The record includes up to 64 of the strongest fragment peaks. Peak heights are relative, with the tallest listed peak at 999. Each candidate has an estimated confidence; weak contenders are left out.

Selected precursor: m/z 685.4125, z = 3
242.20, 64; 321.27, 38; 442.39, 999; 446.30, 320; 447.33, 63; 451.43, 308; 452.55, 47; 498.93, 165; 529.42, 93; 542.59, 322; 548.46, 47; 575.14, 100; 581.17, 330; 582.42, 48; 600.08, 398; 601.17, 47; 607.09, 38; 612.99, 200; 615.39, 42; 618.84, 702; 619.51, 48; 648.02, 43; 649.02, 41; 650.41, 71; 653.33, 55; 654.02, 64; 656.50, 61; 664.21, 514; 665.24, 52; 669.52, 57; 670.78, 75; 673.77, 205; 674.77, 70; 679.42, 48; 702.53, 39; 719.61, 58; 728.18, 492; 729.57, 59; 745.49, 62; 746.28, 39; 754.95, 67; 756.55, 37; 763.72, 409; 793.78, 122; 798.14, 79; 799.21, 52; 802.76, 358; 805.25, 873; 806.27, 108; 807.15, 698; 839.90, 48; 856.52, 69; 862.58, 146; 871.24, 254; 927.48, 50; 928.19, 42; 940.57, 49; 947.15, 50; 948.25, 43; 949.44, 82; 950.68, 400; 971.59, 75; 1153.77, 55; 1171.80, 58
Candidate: SIIQSAQQDSIK(+304.21)K(+304.21) (prob. 99%)
PTMs: a TMTpro tag on K12 and a TMTpro tag on K13
Calculated monoisotopic mass: 2053.2028 Da
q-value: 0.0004
Protein match: Stalled ribosome sensor GCN1 (GCN1, Q92616)
Organism: Homo sapiens
Precursor neutral mass: 2053.216 Da
Residues whose order the peaks leave open: S1-I2
Explained peaks:
* 442.39 = b4
* 618.84 = y11 3+
* 807.15 = y9 2+
* 664.21 = y6 2+
* 728.18 = y7 2+
* 763.72 = y8 2+
* 600.08 = y5 2+
* 802.76 = b12 2+
* 581.17 = y10 3+
* 542.59 = y4 2+
* 451.43 = y1
* 871.24 = y10 2+
* 612.99 = y11-H2O 3+
* 498.93 = y3 2+
* 793.78 = b12-H2O 2+
* 575.14 = y10-H2O 3+
* 529.42 = b5
* 971.59 = b9
* 856.52 = b8
* 1171.80 = b11
* 452.55 = y1 M+1

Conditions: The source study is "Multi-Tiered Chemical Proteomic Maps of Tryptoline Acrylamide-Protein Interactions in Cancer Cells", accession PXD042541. Taxon: Homo sapiens. Conditions of this sample: strain: Ramos; material: cells. Digested with trypsin. Precursor fragmentation: CID. Expect fragment mass errors of up to 0.5 m/z.